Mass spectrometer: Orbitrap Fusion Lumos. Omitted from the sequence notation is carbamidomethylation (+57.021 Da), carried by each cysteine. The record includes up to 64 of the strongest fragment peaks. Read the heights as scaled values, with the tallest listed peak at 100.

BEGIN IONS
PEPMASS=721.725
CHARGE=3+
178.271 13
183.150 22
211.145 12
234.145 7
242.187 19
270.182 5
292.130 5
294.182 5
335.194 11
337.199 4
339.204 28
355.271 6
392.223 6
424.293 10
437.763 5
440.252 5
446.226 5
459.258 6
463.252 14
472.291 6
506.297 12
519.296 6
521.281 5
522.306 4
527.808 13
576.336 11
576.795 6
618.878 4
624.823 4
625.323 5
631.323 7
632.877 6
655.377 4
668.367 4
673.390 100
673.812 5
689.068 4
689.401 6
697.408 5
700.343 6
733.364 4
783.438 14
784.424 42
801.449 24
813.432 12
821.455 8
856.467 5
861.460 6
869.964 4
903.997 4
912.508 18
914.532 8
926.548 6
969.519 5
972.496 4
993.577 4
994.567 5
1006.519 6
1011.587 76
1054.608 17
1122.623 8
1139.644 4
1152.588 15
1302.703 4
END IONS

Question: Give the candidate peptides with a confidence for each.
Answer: LKLS[Phospho]PNKYQPIQPIQTSK, 99%

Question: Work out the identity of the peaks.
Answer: 673.390 y6; 1011.587 y9; 784.424 y7-NH3; 339.204 int QPI; 801.449 y7; 183.150 int PI-CO; 242.187 b2; 912.508 y16-H3PO4++; 1054.608 b9-H3PO4; 1152.588 b9; 783.438 y7-H2O; 463.252 y4; 527.808 b9-H3PO4++; 211.145 int PI; 506.297 y9++; 576.336 y5; 335.194 y3; 424.293 b4-H3PO4; 821.455 y14++; 914.532 y8; 1122.623 y10-NH3; 234.145 y2; 631.323 int PNKYQ; 861.460 b7; 689.401 precursor-H3PO4+++ M+1; 632.877 b11-H3PO4++; 1006.519 b8-H2O; 926.548 b8-H3PO4; 355.271 b3; 392.223 y7-H2O++; 576.795 b9++; 625.323 b10++; 446.226 y4-NH3; 994.567 y9-NH3; 440.252 int PIQT; 292.130 int YQ; 655.377 y6-H2O; 1139.644 y10; 1302.703 y11; 733.364 b6; 337.199 y6++; 993.577 y9-H2O; 689.068 precursor-H3PO4+++

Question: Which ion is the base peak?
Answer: m/z 673.390 is y6: the last 6 residues (PIQTSK), charge 1+.

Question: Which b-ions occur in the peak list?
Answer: b2, b3, b6, b7, b9 and b10.